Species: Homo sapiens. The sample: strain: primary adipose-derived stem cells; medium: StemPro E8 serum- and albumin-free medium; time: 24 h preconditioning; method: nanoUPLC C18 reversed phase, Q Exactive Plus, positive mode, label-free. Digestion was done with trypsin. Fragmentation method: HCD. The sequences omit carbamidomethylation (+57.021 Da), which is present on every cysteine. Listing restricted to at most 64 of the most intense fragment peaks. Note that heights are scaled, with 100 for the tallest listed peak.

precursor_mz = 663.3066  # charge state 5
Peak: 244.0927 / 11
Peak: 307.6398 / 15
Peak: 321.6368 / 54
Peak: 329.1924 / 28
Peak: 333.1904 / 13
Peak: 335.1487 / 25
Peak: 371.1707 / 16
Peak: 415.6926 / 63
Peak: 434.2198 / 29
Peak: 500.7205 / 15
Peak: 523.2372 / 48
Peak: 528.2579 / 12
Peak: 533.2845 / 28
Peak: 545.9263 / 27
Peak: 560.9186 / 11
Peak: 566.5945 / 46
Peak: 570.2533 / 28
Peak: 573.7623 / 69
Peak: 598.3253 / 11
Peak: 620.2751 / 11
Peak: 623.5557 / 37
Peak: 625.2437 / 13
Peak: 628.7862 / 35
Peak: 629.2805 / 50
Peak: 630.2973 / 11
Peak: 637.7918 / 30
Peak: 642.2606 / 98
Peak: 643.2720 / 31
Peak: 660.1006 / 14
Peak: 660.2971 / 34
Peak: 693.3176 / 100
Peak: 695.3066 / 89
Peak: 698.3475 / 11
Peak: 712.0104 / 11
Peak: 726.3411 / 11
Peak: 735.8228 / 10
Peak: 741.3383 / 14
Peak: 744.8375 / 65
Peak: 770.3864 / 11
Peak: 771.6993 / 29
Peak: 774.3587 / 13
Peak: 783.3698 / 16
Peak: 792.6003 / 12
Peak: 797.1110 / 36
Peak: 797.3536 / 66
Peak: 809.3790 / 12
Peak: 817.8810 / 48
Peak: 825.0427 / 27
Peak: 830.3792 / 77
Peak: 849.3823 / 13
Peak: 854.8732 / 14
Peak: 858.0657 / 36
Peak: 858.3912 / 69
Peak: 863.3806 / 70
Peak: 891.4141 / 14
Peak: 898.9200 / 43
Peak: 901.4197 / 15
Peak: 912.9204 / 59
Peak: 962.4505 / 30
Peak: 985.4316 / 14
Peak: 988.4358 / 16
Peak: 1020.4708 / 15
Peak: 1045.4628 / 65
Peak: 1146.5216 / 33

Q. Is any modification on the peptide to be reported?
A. No reportable modification.

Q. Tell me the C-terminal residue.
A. R, arginine.

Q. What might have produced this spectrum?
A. KSCEHVVCPRPQSCVVDQTGSAHCVVCR
How sure: firm, 99%

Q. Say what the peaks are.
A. 244.0927 -> int(DQ), 321.6368 -> b5^2+, 335.1487 -> y2, 371.1707 -> b6^2+, 415.6926 -> y6^2+, 434.2198 -> y3, 500.7205 -> b8^2+, 523.2372 -> y9^2+, 533.2845 -> y4, 573.7623 -> y10^2+, 620.2751 -> y26^5+, 625.2437 -> b5-NH3, 628.7862 -> y11-H2O^2+, 629.2805 -> y11-NH3^2+, 637.7918 -> y11^2+, 642.2606 -> b5, 693.3176 -> y5, 695.3066 -> y12^2+, 735.8228 -> y13-H2O^2+, 741.3383 -> b6, 744.8375 -> y13^2+, 771.6993 -> y20^3+, 774.3587 -> b13-H2O^2+, 783.3698 -> b13^2+, 825.0427 -> y21^3+, 830.3792 -> y6, 854.8732 -> b14-NH3^2+, 858.0657 -> y22^3+, 863.3806 -> b14^2+, 901.4197 -> y7, 912.9204 -> b15^2+, 962.4505 -> b16^2+, 988.4358 -> y8, 1045.4628 -> y9, 1146.5216 -> y10